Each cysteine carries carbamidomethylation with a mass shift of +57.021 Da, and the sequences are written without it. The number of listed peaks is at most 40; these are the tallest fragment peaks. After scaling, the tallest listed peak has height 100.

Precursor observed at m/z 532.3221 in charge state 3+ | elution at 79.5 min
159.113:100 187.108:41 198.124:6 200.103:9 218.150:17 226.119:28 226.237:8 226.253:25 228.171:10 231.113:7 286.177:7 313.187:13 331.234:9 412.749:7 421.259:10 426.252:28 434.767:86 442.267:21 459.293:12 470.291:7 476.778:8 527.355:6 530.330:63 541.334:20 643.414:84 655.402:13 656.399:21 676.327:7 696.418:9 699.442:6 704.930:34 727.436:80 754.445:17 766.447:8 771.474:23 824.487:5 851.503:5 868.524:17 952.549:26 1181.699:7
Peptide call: SVVKLEAPQLAQIAK (confident, 99%)
Mods: none; Calculated monoisotopic mass: 1593.9454 Da; Mass error: -0.6 ppm; Backbone bonds with an ion: 12 of 14; From protein: ATP synthase subunit delta, chloroplastic (ATPD, Q9SSS9); Taxon: Arabidopsis thaliana; Residues the ladder does not order: S1-V2, A14-K15
Annotation:
| m/z | ion |
|---|---|
| 159.11 | a_2 |
| 187.11 | b_2 |
| 198.12 | internal PQ-28 |
| 200.10 | internal AQ |
| 218.15 | y_2 |
| 226.12 | internal PQ |
| 228.17 | internal VK |
| 286.18 | b_3 |
| 313.19 | internal QLA |
| 331.23 | y_3 |
| 412.75 | b_8^2+ |
| 426.25 | y_8-17^2+ |
| 434.77 | y_8^2+ |
| 442.27 | y_4-17 |
| 459.29 | y_4 |
| 470.29 | y_13^3+ |
| 476.78 | b_9^2+ |
| 527.36 | b_5 |
| 530.33 | y_5 |
| 643.41 | y_6 |
| 655.40 | y_12^2+ |
| 656.40 | b_6 |
| 696.42 | y_13-17^2+ |
| 699.44 | a_7 |
| 704.93 | y_13^2+ |
| 727.44 | b_7 |
| 754.45 | y_7-17 |
| 771.47 | y_7 |
| 824.49 | b_8 |
| 851.50 | y_8-17 |
| 868.52 | y_8 |
| 952.55 | b_9 |
| 1181.70 | y_11 |

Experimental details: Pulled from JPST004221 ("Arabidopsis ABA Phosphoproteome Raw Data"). The sample was prepared from Arabidopsis thaliana. The protein sample was treated with trypsin for digestion. Acquisition: HCD on Q Exactive.